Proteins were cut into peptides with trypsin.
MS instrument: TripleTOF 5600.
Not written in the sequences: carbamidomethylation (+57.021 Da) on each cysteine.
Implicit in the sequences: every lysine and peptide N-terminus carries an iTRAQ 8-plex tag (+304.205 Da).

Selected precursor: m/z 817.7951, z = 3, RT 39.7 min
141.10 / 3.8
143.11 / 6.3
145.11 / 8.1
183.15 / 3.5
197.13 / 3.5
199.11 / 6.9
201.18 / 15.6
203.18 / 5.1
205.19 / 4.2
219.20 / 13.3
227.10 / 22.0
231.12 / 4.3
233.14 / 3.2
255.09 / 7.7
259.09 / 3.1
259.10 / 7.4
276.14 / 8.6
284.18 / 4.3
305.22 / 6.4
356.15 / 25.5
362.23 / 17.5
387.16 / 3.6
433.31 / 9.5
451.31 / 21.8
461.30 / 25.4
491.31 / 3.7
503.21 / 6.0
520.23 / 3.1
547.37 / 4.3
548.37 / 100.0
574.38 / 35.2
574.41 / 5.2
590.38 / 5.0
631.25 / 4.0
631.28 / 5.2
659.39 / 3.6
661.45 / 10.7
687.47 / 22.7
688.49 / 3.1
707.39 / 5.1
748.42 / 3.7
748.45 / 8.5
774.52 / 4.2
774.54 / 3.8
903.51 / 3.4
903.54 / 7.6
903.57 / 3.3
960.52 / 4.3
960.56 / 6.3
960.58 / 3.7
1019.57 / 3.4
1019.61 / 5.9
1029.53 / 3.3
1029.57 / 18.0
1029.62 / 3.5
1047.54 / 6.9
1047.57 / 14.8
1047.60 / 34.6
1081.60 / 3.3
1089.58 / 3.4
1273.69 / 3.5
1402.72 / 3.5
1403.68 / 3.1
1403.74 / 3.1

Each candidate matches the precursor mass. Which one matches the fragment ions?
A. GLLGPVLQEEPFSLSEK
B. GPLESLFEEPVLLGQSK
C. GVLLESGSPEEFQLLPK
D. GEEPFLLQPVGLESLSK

C fits best.

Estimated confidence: 99%
Ions assigned: 259.09 [int(EE)]; 362.23 [b1]; 433.31 [a2]; 451.31 [y1]; 461.30 [b2]; 503.21 [int(PEEF)]; 548.37 [y2]; 574.38 [b3]; 661.45 [y3]; 687.47 [b4]; 774.54 [y4]; 903.54 [b6]; 960.56 [b7]; 1029.57 [b8-18]; 1047.60 [b8]; 1273.69 [b10]; 1402.72 [b11]